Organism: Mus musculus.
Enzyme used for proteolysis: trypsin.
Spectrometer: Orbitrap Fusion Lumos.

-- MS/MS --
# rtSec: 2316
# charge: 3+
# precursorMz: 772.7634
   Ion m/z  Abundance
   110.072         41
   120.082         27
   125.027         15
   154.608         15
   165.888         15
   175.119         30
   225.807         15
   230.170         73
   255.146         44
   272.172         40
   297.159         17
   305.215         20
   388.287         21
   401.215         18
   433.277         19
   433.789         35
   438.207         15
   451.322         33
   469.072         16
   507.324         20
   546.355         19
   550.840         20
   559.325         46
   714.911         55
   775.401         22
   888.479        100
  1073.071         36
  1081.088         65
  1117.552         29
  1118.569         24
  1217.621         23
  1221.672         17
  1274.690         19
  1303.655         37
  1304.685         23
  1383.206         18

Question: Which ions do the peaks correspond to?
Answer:
y1 +R: 175.119
y2 +P: 272.172
y5 +SSI: 559.325
y7 +SE: 775.401
y8 +L: 888.479
y10 +ND: 1117.552
y12 +SV: 1303.655
b2^2 +(+304.21)-K(+304.21)E: 433.789
b3^2 +F: 507.324
b4^2 +S: 550.840
b7^2 +VND: 714.911
y2-17: 255.146
immonium F: 120.082
cleaved tag: 305.215

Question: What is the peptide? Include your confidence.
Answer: (+304.21)-K(+304.21)EFSVNDLSESSIPR, probability 99%

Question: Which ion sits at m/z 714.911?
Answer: mz=714.911; ion=b7^2; description=the first 7 residues (KEFSVND), charge 2+

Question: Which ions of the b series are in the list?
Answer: b2, b3, b4 and b7.

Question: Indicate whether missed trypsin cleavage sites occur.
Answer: 1 missed: after K1.